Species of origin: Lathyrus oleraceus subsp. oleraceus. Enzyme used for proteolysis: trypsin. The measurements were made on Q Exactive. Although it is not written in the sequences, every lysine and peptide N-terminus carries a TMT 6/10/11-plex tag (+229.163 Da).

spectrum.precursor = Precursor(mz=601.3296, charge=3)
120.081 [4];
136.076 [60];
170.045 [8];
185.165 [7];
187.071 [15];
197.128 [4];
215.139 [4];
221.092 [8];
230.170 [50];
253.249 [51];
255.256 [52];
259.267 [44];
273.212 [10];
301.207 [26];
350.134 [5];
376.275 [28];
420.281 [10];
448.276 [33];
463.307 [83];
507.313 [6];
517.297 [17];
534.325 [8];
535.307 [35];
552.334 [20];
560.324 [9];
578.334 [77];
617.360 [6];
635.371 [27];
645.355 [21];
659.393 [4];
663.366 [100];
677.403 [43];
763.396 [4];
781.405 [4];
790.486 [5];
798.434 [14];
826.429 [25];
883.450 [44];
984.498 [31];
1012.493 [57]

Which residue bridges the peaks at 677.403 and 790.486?
A gap of 113.083 fits leucine or isoleucine (L/I), residue mass 113.084.

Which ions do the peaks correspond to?
y1 +K at 376.275, y2 +S at 463.307, y3 +D at 578.334, y4 +V at 677.403, y5 +I at 790.486, b1 +A at 301.207, b2 +F at 448.276, b3 +S at 535.307, b4 +Q at 663.366, b5 +Y at 826.429, b6 +G at 883.450, b7 +E at 1012.493, y3-H2O at 560.324, y4-H2O at 659.393, b3-H2O at 517.297, b4-H2O at 645.355, a1 at 273.212, a2 at 420.281, a3 at 507.313, a4 at 635.371, a5 at 798.434, a7 at 984.498, int(GE) at 187.071, int(YG) at 221.092, int(YGE) at 350.134, F immonium at 120.081, Y immonium at 136.076, tag ion at 230.170

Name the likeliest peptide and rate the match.
AFSQYGEIVDSK
P(correct): 0.99

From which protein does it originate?
RRM domain-containing protein (KIW84_074274, A0A9D5A092, Pisum sativum), residues 27 to 38.

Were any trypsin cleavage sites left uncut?
Zero missed sites.

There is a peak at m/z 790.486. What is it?
The peak at m/z 790.486 is y5: the last 5 residues (IVDSK), charge 1+.

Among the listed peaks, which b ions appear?
b1, b2, b3, b4, b5, b6 and b7.